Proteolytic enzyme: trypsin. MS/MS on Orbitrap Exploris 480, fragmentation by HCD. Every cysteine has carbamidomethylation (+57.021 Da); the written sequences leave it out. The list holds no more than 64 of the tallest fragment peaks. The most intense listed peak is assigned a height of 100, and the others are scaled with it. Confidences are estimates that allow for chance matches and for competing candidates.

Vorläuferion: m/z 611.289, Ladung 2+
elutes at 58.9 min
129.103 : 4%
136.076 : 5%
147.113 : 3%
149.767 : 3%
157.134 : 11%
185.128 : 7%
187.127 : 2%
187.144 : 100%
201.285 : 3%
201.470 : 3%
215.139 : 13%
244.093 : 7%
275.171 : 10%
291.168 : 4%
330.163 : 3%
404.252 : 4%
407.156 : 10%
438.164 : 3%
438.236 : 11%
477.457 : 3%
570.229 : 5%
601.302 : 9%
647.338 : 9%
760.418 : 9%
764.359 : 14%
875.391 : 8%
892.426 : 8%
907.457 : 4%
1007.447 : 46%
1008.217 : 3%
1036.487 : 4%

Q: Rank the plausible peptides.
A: TIDQYYYGAK [strong, 90%]

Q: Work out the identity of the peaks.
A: 129.10 (y1-H2O), 136.08 (immonium Y), 147.11 (y1), 187.14 (a2), 215.14 (b2), 244.09 (int DQ), 275.17 (y3), 330.16 (b3), 407.16 (int DQY), 438.24 (y4), 601.30 (y5), 764.36 (y6), 875.39 (y7-NH3), 892.43 (y7), 1007.45 (y8)

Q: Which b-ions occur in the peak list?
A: b2 and b3.

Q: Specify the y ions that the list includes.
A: y1, y3, y4, y5, y6, y7 and y8.

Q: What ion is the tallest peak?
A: The identity of the m/z 187.144 peak is a2: the first 2 residues (TI), charge 1+, minus CO.